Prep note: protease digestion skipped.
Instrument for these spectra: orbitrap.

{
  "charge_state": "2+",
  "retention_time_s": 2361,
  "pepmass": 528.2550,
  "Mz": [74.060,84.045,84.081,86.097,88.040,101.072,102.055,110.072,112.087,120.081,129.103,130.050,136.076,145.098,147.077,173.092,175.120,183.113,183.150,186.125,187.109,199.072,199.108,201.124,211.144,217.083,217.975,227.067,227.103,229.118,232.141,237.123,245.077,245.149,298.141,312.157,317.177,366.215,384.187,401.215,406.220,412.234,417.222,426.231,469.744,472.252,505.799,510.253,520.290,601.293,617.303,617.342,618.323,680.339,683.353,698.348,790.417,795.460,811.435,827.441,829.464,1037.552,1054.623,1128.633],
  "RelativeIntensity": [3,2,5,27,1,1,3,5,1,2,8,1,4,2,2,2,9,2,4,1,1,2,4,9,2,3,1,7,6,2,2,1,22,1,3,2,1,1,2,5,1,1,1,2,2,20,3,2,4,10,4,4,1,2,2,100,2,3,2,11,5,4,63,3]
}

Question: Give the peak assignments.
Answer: [(175.120, "y1"), (401.215, "y3"), (472.252, "y4"), (601.293, "y5"), (698.348, "y6"), (811.435, "y7"), (406.220, "y7^2"), (245.077, "b2"), (384.187, "y3-17"), (680.339, "y6-18"), (227.067, "b2-18"), (102.055, "a1"), (217.083, "a2"), (183.150, "int IP-28"), (199.108, "int PE-28"), (201.124, "int DI-28"), (211.144, "int IP"), (227.103, "int PE"), (229.118, "int DI"), (298.141, "int PEA"), (84.045, "E-18 immonium"), (86.097, "L/I immonium"), (88.040, "D immonium"), (112.087, "R-17 immonium")]

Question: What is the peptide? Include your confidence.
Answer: EDIPEAPER (confidence 99%)

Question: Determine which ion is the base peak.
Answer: That's y6 at m/z 698.348, in other words the last 6 residues (PEAPER), charge 1+.

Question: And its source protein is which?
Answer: Asparagine--tRNA ligase, cytoplasmic (NARS1, O43776), residues 417 to 425.